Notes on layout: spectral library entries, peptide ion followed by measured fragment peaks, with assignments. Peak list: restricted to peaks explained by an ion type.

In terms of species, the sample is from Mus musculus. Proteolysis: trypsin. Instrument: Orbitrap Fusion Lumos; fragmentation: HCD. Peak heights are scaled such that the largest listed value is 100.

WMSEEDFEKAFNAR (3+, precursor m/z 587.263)
120.081=26% [Imm-F]
159.092=53% [Imm-W]
175.118=11% [y1]
290.132=31% [a2]
491.758=17% [y8^2]
507.269=26% [y4]
578.303=61% [y5]
613.797=15% [y10^2]
614.297=17% [y10^2 M+1]
669.310=20% [y11-18^2]
678.311=15% [y11^2]
706.403=24% [y6]
721.829=100% [y12^2]
787.348=56% [y13^2]
835.443=15% [y7]
1097.547=15% [y9]
1226.565=14% [y10]
Confidence in the match: 99%